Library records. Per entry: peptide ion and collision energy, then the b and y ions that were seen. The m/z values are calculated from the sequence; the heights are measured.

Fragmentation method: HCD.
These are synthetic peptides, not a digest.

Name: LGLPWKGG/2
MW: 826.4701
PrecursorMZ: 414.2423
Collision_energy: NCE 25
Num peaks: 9
171.113 12 b2
261.156 16 y3
272.648 20 y5 2+
284.197 11 b3
329.190 13 y6 2+
447.235 6 y4
544.288 100 y5
657.372 6 y6
714.393 17 y7

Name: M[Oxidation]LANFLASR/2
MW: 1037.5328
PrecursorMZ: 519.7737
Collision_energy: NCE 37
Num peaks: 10
175.119 16 y1
261.127 37 b2
262.151 9 y2
332.164 19 b3
333.188 28 y3
446.272 28 y4
593.341 27 y5
707.383 62 y6
778.421 100 y7
891.505 14 y8

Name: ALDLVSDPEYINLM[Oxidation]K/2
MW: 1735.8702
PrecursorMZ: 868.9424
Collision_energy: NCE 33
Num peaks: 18
147.113 1 y1
185.128 19 b2
294.148 8 y2
300.155 100 b3
407.232 7 y3
413.239 28 b4
512.308 5 b5
521.275 20 y4
599.340 2 b6
634.359 7 y5
714.367 2 b7
797.423 6 y6
926.465 2 y7
1023.518 43 y8
1138.545 8 y9
1225.577 27 y10
1324.645 9 y11
1552.756 1 y13

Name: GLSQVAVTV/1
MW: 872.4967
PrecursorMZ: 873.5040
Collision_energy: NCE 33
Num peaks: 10
171.113 100 b2
219.134 34 y2
258.145 44 b3
318.202 5 y3
386.203 98 b4
485.272 66 b5
488.308 2 y5
556.309 63 b6
655.377 16 b7
756.425 3 b8

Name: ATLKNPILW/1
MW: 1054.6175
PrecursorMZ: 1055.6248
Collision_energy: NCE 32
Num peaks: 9
173.092 7 b2
205.097 10 y1
318.181 26 y2
414.271 12 b4
528.318 100 y4
625.367 10 b6
738.451 15 b7
770.456 4 y6
851.535 18 b8

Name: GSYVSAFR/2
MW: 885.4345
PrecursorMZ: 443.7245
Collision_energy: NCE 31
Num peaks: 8
145.061 5 b2
175.119 7 y1
308.124 8 b3
322.187 4 y2
393.224 9 y3
480.257 100 y4
579.325 58 y5
742.388 19 y6

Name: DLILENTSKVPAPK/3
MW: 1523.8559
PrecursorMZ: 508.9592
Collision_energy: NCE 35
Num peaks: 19
147.113 10 y1
229.118 72 b2
244.166 82 y2
315.203 8 y3
342.202 10 b3
412.255 62 y4
414.253 5 y8 2+
471.274 31 y9 2+
511.324 15 y5
535.796 46 y10 2+
584.329 5 b5
592.338 100 y11 2+
639.419 10 y6
648.880 46 y12 2+
698.372 5 b6
726.451 21 y7
827.499 15 y8
941.541 26 y9
1070.584 18 y10

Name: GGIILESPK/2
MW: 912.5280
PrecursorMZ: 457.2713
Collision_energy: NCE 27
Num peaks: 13
115.050 1 b2
147.113 2 y1
228.134 43 b3
244.166 20 y2
331.198 20 y3
341.218 12 b4
343.708 8 y6 2+
400.250 2 y7 2+
454.302 2 b5
460.240 25 y4
573.324 94 y5
686.408 100 y6
799.492 3 y7

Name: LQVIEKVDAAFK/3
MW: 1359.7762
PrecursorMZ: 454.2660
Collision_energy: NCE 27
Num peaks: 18
147.113 7 y1
183.113 2 y3 2+
242.150 37 b2
294.181 7 y2
341.218 7 b3
365.218 2 y3
389.727 6 y7 2+
436.255 11 y4
454.248 14 y8 2+
510.790 32 y9 2+
551.282 13 y5
560.324 100 y10 2+
583.345 2 b5
624.353 22 y11 2+
650.351 15 y6
778.446 14 y7
907.488 25 y8
1020.572 5 y9

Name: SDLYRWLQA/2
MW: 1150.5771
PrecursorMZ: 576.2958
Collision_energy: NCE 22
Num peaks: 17
203.066 23 b2
218.114 54 y2
316.150 25 b3
331.198 7 y3
411.201 4 b6 2+
467.743 22 b7 2+
475.266 18 y7 2+
479.214 5 b4
517.277 5 y4
531.772 100 b8 2+
635.315 16 b5
673.378 17 y5
821.394 19 b6
836.441 31 y6
934.478 95 b7
949.525 15 y7
1062.537 5 b8

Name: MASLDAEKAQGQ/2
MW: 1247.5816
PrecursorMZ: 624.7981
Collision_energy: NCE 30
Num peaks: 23
147.076 26 y1
203.085 73 b2
204.098 41 y2
290.117 62 b3
332.156 8 y3
403.194 11 y4
459.223 1 b9 2+
480.243 3 y9 2+
518.228 10 b5
523.759 3 y10 2+
531.289 31 y5
559.278 1 y11 2+
589.265 3 b6
660.331 30 y6
718.308 4 b7
731.368 50 y7
846.403 100 b8
917.440 9 b9
959.479 22 y9
1045.498 14 b10
1046.511 50 y10
1102.520 4 b11
1117.548 12 y11

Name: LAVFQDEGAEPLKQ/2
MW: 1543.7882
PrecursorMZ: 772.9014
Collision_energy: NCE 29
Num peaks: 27
147.076 16 y1
185.128 100 b2
275.171 42 y2
284.197 64 b3
388.255 5 y3
431.265 9 b4
485.308 99 y4
557.772 6 y10 2+
559.324 6 b5
614.351 12 y5
631.307 13 y11 2+
674.351 5 b6
680.841 3 y12 2+
685.388 5 y6
742.409 23 y7
803.393 4 b7
860.415 3 b8
871.452 19 y8
931.452 5 b9
986.479 52 y9
1060.495 12 b10
1114.537 39 y10
1157.547 2 b11
1261.606 71 y11
1270.631 4 b12
1360.674 17 y12
1431.711 5 y13